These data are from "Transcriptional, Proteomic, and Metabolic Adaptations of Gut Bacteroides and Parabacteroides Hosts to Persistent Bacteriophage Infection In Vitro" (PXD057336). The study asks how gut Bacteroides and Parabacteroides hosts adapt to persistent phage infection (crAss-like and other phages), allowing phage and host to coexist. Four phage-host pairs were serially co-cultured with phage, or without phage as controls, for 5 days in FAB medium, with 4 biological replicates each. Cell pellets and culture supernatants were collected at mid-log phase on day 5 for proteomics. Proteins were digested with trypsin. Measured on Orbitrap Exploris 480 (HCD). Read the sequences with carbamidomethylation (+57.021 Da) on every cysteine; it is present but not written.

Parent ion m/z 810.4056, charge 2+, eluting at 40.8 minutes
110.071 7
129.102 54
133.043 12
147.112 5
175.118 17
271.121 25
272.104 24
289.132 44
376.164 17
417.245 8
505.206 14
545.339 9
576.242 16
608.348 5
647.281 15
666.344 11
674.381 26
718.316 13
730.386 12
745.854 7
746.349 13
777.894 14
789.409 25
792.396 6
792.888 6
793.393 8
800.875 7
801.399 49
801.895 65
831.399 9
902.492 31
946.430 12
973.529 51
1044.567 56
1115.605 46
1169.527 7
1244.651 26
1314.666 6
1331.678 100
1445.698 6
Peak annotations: y(1) +R = 175.12 | y(3) +LE = 417.25 | y(4) +K = 545.34 | y(5) +E = 674.38 | y(6) +D = 789.41 | y(7) +L = 902.49 | y(8) +A = 973.53 | y(9) +A = 1044.57 | y(10) +A = 1115.61 | y(11) +E = 1244.65 | y(12) +S = 1331.68 | y(12)²⁺ = 666.34 | y(13)²⁺ +K = 730.39 | b(2) +CK = 289.13 | b(3) +S = 376.16 | b(4) +E = 505.21 | b(5) +A = 576.24 | b(6) +A = 647.28 | b(7) +A = 718.32 | b(8) +L = 831.40 | b(9) +D = 946.43 | b(13) = 1445.70 | b(2)-H2O = 271.12 | b(2)-NH3 = 272.10 | a(1) = 133.04 | parent-H2O²⁺ = 801.40 | parent-NH3²⁺ = 801.90
Best hit: CKSEAAALDEKLER (99%)
Calculated monoisotopic mass: 1618.7985 Da | Error: -1.1 ppm | Matched intensity: 83% | Bonds covered: 12 of 13 | Protein match: V-type ATP synthase subunit D (DW712_18230, A0A139LAP1) | Location: 43-56 | Protein's organism: Bacteroides intestinalis | Residues whose order the peaks leave open: L12-E13